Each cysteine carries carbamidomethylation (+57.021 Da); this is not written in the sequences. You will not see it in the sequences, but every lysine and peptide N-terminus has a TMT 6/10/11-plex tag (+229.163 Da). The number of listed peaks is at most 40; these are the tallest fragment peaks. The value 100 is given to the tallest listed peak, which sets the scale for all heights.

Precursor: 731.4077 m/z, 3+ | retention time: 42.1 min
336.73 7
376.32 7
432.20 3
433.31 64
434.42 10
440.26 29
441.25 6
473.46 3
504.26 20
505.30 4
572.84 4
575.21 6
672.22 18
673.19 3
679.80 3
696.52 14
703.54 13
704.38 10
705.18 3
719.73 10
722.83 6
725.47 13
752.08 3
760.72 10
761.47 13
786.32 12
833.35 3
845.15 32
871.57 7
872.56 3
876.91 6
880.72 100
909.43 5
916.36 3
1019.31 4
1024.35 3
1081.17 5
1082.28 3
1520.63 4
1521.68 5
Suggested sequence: PLPPAQSQTQEGGPAAGK, 0.99
Chemical formula: C90[13C]8H160N24[15N]2O30
Theoretical neutral mass: 2191.2003 Da
Explained intensity: 78%
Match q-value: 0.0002
From protein: Microtubule-associated protein 6 (Map6, Q7TSJ2)
What each peak is:
376.32 → y1
433.31 → y2
504.26 → y3
672.22 → y5
336.73 → y5^2+
786.32 → y7
572.84 → y10^2+
876.91 → y16^2+
440.26 → b2
833.35 → b6
703.54 → b11^2+
1520.63 → b13
760.72 → b13^2+
845.15 → b15^2+
880.72 → b16^2+
871.57 → b16-18^2+
725.47 → precursor-18^3+
434.42 → y2 isotope
441.25 → b2 isotope
505.30 → y3 isotope
673.19 → y5 isotope

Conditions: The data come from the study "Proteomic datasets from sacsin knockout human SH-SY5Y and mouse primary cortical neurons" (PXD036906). In terms of species, the sample is from Mus musculus. The sample was digested using trypsin. Spectra were acquired by CID fragmentation. Fragment m/z values are accurate only to about 0.5.